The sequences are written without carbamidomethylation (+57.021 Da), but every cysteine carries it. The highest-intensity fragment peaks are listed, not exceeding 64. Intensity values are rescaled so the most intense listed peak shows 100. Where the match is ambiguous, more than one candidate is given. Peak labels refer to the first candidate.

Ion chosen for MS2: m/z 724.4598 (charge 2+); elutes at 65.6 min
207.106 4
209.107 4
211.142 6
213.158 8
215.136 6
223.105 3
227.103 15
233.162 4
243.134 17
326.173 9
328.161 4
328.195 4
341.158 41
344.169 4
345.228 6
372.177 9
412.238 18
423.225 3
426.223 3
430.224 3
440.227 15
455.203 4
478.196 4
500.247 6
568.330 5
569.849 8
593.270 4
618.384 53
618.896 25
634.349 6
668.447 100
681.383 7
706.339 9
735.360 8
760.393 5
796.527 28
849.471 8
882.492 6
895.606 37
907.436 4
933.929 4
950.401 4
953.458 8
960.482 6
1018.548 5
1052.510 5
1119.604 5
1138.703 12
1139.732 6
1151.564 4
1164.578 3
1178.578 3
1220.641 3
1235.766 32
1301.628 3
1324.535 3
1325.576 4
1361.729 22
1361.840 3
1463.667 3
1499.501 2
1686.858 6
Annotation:
345.228: y3 +IGR
668.447: y6 +PII
796.527: y7 +K
895.606: y8 +V
1138.703: y10 +GW
569.849: y10(2+)
1235.766: y11 +P
618.384: y11(2+)
213.158: b2 +LV
328.195: y3-17
211.142: int(PI)
341.158: int(PGW)
440.227: int(VPGW)
Possible sequences:
1. LVPGWVKPIIIGR (0.99)
Modifications: none
Molecular formula: C71H118N18O14
Calculated monoisotopic mass: 1446.9075 Da
Cleavages seen: 6 of 12
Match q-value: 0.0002
Observed mass: 1446.905 Da

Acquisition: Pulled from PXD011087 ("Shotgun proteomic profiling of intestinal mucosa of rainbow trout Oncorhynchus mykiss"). The sample was sourced from Oncorhynchus mykiss. Posterior intestinal mucosa scraped, pooled from 3 fish, lysed in urea/thiourea/CHAPS buffer, FASP digestion with trypsin/Lys-C, iRT peptides spiked; microflow C18 LC on TripleTOF 5600+, information-dependent acquisition (Top-40) for library, SWATH for quantification. Sample conditions: material: posterior intestinal mucosa; treatment: Yersinia ruckeri biotype 1 (CSF007-82) bath exposure; time: 3 days post exposure; extract: FASP tryptic digest. Protein cleavage by trypsin. Data were collected on TripleTOF 5600.